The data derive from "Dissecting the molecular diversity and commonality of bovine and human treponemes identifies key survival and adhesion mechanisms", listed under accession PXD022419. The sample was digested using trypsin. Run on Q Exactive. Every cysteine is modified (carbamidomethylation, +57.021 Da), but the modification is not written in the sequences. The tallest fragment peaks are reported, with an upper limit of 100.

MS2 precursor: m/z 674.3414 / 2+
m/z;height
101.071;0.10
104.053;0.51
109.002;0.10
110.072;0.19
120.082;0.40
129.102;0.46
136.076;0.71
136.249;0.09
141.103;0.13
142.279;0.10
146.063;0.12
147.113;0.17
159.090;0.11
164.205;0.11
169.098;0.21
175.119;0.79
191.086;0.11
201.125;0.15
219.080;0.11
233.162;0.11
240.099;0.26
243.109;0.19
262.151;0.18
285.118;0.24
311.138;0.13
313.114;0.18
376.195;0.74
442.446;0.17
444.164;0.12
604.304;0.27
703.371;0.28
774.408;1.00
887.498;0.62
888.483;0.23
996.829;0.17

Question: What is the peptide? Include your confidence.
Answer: MSNGALAVIDNSR
How sure: very high, 99%

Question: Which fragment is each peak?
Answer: 104.053 imm(M); 175.119 y1; 191.086 a2; 219.080 b2; 243.109 int(NGA); 262.151 y2; 376.195 y3; 604.304 y5; 703.371 y6; 774.408 y7; 887.498 y8

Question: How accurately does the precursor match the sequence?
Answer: +5.2 ppm, based on a calculated m/z of 674.3379.